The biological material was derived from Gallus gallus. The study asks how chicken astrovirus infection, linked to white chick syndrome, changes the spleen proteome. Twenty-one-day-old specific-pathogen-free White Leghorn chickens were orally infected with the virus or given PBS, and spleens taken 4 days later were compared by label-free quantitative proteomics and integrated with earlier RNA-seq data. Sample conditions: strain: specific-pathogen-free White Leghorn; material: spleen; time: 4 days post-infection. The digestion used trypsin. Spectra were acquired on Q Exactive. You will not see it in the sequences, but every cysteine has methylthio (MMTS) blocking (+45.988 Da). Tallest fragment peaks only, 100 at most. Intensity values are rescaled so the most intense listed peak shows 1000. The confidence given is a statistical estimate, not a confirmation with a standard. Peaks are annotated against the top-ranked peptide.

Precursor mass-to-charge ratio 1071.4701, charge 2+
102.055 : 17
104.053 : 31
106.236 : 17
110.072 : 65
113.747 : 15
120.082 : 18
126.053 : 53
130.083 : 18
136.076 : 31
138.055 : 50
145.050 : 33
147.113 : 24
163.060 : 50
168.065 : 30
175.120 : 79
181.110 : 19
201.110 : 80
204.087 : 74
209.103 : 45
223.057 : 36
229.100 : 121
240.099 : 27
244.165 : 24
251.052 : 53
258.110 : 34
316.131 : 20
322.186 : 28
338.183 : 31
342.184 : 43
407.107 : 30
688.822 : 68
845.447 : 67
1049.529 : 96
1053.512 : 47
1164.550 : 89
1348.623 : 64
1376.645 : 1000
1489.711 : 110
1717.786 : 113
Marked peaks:
102.055 → immonium E
104.053 → immonium M
136.076 → immonium Y
175.120 → y1
223.057 → a2
229.100 → int(PM)
240.099 → int(QE-H2O)
251.052 → b2
258.110 → int(QE)
316.131 → int(SPM)
338.183 → y2
342.184 → int(PML)
407.107 → b4-H2O
688.822 → y11^2
1049.529 → y8
1164.550 → y9
1376.645 → y11
1489.711 → y12
ID: TCSSPMLPDDVQQEQVYR (90%)
Mods: only the fixed ones
Elemental formula: C88H140N24O32S3
Explained intensity: 67%
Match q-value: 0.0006
Protein: Interferon regulatory factor 8 (IRF8, Q90871)
Position in protein: 386-403
Order not fixed by the main ion series: T1-C2, S3-M6, P8-D9, V11-V16